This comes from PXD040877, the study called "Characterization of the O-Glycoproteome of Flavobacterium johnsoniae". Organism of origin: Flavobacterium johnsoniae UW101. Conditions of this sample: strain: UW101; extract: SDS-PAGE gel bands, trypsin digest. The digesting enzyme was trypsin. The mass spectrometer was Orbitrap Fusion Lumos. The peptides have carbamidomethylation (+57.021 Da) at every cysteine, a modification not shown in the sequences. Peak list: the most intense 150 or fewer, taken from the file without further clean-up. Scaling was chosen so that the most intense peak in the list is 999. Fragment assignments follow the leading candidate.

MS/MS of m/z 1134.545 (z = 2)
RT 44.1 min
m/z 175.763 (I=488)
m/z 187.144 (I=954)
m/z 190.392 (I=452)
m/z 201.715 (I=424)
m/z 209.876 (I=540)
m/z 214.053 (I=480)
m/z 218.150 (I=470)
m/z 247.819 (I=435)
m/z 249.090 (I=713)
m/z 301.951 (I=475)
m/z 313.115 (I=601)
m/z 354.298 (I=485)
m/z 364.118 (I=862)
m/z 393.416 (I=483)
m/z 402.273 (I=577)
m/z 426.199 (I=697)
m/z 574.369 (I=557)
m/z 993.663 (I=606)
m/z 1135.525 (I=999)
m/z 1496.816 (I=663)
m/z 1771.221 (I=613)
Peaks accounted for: b(3) (364.118), b(2) (249.090), y(4) (402.273), y(2) (218.150)
Sequence: TM(+15.99)DFDLSASELEFINHAIAK
Estimated confidence: uncertain
Measured neutral mass: 2267.075 Da